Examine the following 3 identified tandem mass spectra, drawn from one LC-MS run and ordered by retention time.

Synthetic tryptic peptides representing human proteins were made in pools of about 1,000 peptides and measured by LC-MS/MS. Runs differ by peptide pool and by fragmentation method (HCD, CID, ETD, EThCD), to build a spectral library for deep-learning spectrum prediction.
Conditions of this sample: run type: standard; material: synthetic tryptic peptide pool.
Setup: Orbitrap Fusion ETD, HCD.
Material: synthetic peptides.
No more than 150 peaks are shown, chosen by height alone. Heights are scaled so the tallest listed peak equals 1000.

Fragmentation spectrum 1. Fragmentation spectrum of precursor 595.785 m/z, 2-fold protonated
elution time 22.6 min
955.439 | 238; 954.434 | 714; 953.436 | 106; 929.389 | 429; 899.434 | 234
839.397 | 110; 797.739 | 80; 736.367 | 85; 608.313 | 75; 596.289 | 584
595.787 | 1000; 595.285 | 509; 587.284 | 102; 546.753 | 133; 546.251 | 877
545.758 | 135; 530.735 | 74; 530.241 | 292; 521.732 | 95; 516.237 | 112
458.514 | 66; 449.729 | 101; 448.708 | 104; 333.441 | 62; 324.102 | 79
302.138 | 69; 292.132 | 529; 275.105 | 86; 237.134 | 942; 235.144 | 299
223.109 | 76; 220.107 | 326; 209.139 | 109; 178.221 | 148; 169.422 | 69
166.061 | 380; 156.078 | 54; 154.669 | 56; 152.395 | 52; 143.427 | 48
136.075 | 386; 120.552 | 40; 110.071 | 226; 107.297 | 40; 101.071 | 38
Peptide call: VHN[+0.9840]KQQYC[+57.0215]L
Est. probability: 98%
Calculated monoisotopic mass: 1189.5550 Da
Explained intensity: 64%
Residues whose order the peaks leave open: K4-Q5
Identified fragments: 101.071 (Q immonium) | 110.071 (H immonium) | 136.075 (Y immonium) | 209.139 (a2) | 237.134 (b2) | 292.132 (y2) | 324.102 (int(YC[+57.0215])) | 530.241 (b8 2+) | 546.251 (y8 2+) | 546.753 (y8 2+ iso1) | 595.787 (parent 2+) | 596.289 (parent 2+ iso1) | 608.313 (b5) | 736.367 (b6) | 839.397 (y6) | 899.434 (b7) | 954.434 (y7) | 955.439 (y7 iso1)

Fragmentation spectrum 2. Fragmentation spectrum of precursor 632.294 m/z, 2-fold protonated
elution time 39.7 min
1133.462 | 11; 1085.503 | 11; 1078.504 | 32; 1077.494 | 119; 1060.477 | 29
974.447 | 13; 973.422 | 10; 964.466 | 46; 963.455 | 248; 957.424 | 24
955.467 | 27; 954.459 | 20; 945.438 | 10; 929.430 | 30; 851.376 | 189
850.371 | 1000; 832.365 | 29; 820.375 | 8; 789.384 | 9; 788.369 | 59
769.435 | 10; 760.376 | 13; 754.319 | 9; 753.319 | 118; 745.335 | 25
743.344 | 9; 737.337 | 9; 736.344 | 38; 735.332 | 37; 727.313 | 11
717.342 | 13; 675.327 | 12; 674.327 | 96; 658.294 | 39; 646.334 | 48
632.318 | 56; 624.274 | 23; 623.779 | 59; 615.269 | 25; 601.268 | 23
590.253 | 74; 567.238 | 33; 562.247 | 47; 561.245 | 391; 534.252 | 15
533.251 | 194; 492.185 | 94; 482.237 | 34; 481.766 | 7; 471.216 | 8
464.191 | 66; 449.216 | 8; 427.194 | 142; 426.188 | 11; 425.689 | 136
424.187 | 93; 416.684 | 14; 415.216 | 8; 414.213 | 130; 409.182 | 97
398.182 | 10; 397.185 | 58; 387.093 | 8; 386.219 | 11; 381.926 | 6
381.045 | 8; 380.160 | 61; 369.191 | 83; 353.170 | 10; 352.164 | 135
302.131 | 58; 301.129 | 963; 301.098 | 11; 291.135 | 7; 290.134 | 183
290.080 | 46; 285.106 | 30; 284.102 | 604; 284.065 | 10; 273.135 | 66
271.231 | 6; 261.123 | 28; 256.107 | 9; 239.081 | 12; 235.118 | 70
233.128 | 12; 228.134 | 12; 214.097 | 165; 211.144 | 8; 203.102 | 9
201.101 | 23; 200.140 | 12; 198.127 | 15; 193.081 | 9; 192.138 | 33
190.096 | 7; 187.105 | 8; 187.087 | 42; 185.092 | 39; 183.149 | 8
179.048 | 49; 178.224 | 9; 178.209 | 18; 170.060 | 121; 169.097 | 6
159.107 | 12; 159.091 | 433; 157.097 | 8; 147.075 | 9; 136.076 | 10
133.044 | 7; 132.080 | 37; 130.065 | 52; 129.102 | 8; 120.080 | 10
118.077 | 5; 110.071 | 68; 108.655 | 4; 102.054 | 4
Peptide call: WNLPYYHPSS
Est. probability: 99%
Calculated monoisotopic mass: 1262.5720 Da
Explained intensity: 76%
Cleavage: one end was not made by the enzyme
Residues whose order the peaks leave open: none
Identified fragments: 110.071 (H immonium) | 136.076 (Y immonium) | 157.097 (int(PS-CO)) | 159.091 (W immonium) | 183.149 (int(LP-CO)) | 185.092 (int(PS)) | 193.081 (y2) | 200.140 (int(NL-CO)) | 211.144 (int(LP)) | 228.134 (int(NL)) | 233.128 (int(PY-CO)) | 235.118 (int(HP)) | 261.123 (int(PY)) | 273.135 (a2) | 284.102 (b2-NH3) | 285.106 (b2-NH3 iso1) | 290.134 (y3) | 291.135 (y3 iso1) | 301.129 (b2) | 302.131 (b2 iso1) | 386.219 (a3) | 397.185 (b3-NH3) | 398.182 (int(YHP)) | 409.182 (y4-H2O) | 414.213 (b3) | 415.216 (b3 iso1) | 416.684 (y7-H2O 2+) | 424.187 (int(PYY)) | 425.689 (y7 2+) | 426.188 (y7 2+ iso1) | 427.194 (y4) | 464.191 (int(YYH)) | 561.245 (int(PYYH)) | 562.247 (int(PYYH) iso1) | 590.253 (y5) | 623.779 (parent-NH3 2+) | 646.334 (a5) | 658.294 (int(PYYHP)) | 674.327 (b5) | 675.327 (b5 iso1) | 753.319 (y6) | 754.319 (y6 iso1) | 832.365 (y7-H2O) | 850.371 (y7) | 851.376 (y7 iso1) | 945.438 (y8-H2O) | 957.424 (b7-NH3) | 963.455 (y8) | 964.466 (y8 iso1) | 974.447 (b7) | 1060.477 (y9-NH3) | 1077.494 (y9) | 1078.504 (y9 iso1)

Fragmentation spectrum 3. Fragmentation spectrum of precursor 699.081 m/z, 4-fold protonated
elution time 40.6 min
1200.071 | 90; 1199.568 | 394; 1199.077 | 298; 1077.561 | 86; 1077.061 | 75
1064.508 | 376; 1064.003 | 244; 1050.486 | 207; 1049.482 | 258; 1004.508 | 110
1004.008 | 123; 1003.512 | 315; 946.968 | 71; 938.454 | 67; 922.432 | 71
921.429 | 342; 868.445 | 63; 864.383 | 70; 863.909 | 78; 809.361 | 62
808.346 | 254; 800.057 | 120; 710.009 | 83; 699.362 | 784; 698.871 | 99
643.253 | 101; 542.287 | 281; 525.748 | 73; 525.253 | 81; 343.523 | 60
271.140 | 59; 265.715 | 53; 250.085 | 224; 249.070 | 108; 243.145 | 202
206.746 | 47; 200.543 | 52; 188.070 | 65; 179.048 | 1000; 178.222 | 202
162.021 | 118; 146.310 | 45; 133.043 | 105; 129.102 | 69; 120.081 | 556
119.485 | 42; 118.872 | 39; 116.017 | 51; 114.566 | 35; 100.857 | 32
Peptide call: GGGVSSLLPNHHHPHGPPGGLFEDFAC[+57.0215]
Est. probability: 90%
Calculated monoisotopic mass: 2792.2878 Da
Explained intensity: 43%
Cleavage: one end was not made by the enzyme
Residues whose order the peaks leave open: G1-V4, S5-G20, F22-D24
Identified fragments: 120.081 (F immonium) | 133.043 (C(cam) immonium) | 179.048 (y1) | 243.145 (a4) | 250.085 (y2) | 271.140 (b4) | 938.454 (b20-NH3 2+) | 946.968 (b20 2+) | 1003.512 (b21 2+) | 1004.008 (b21 2+ iso1) | 1004.508 (b21 2+ iso2) | 1199.077 (b24 2+) | 1199.568 (b24 2+ iso1) | 1200.071 (b24 2+ iso2)